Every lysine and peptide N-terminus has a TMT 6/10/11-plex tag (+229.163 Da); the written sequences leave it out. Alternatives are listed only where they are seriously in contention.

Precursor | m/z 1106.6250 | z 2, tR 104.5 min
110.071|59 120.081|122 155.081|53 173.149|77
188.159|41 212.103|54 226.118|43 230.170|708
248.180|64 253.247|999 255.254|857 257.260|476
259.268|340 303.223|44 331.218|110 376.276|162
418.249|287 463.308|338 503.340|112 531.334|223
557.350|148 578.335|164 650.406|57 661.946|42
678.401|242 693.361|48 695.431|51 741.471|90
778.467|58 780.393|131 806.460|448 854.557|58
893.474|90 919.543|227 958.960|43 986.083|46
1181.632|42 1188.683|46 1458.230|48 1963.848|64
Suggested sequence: TSLFQLLSSIISDDSK
Certainty: 99%
Alternative assignments: none close
Elemental formula: C93[13C]8H168N20[15N]2O32
Calculated monoisotopic mass: 2211.2404 Da
Precursor error: -2.2 ppm
Share of listed intensity explained: 49%
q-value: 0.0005
Protein: ARM repeat superfamily protein (KIW84_075582, A0A9D4VX26)
Location: 246-261
Observed mass: 2211.235 Da
Assignments: {"376.28": "y1 +K", "463.31": "y2 +S", "578.34": "y3 +D", "693.36": "y4 +D", "780.39": "y5 +S", "893.47": "y6 +I", "331.22": "b1 +T", "418.25": "b2 +S", "531.33": "b3 +L", "678.40": "b4 +F", "806.46": "b5 +Q", "919.54": "b6 +L", "1188.68": "b9-H2O", "303.22": "a1", "503.34": "a3", "650.41": "a4", "778.47": "a5", "120.08": "immonium F", "230.17": "whole tag"}

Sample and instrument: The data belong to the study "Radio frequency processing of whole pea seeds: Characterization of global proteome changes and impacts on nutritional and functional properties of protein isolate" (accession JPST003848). The sample was sourced from Lathyrus oleraceus subsp. oleraceus. Sample details: material: seed protein isolate. Proteolysis was carried out with trypsin. The spectra were recorded on Q Exactive.